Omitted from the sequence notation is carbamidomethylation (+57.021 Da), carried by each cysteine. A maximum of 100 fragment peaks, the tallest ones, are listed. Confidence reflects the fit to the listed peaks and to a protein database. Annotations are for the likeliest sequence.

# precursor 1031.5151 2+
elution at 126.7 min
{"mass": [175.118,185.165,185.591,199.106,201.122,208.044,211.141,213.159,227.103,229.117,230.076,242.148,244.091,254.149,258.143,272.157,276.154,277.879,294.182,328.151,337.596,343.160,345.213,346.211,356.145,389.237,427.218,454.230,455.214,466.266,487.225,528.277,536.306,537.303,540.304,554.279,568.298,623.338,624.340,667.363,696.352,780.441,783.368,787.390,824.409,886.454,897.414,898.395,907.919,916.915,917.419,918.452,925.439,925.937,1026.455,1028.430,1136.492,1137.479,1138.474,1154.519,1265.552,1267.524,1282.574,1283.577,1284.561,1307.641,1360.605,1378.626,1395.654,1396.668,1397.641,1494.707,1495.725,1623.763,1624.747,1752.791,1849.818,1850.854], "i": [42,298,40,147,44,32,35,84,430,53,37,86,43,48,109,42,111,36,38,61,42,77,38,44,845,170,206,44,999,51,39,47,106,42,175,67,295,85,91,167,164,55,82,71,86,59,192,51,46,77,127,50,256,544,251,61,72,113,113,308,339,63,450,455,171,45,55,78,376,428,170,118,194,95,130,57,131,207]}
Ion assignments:
* 276.154 = y2+ +EK
* 389.237 = y3+ +L
* 536.306 = y4+ +F
* 623.338 = y5+ +S
* 783.368 = y6+ +C
* 897.414 = y7+ +N
* 1026.455 = y8+ +E
* 1154.519 = y9+ +Q
* 1282.574 = y10+ +Q
* 1395.654 = y11+ +I
* 1494.707 = y12+ +V
* 1623.763 = y13+ +E
* 1752.791 = y14+ +E
* 925.439 = y15++ +P
* 213.159 = b2+ +VI
* 568.298 = b5+ +PEE
* 667.363 = b6+ +V
* 780.441 = b7+ +I
* 258.143 = y2-H2O+
* 1136.492 = y9-H2O+
* 1137.479 = y9-NH3+
* 1265.552 = y10-NH3+
* 1378.626 = y11-NH3+
* 916.915 = y15-NH3++
* 185.165 = a2+
* 540.304 = a5+
* 356.145 = internal PEE
* 455.214 = internal PEEV
* 696.352 = internal PEEVIQ
* 917.419 = y15-NH3++ isotope
* 925.937 = y15++ isotope
* 1138.474 = y9-NH3+ isotope
* 1283.577 = y10+ isotope
* 1396.668 = y11+ isotope
Candidates:
1) VIPEEVIQQENCSFLEK	0.99
Modifications: only the fixed ones
Molecular formula: C90H144N22O31S
Error: +3.3 ppm
From protein: Putative arsenical pump-driving ATPase 1 (arsA1, O66908)
Organism: Aquifex aeolicus
Order taken from the database: V1-I2, E16-K17

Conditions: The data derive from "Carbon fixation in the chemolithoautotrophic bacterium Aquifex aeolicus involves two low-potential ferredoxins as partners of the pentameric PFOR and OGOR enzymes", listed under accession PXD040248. Species sampled: Aquifex aeolicus. Conditions of this sample: strain: VF5; material: cells; medium: SME mineral medium with thiosulfate under H2/CO2; time: late exponential phase; extract: total protein extract (5% SDS), S-Trap digestion. Proteins were cut into peptides with trypsin. The instrument was Q Exactive, and the fragmentation method was HCD.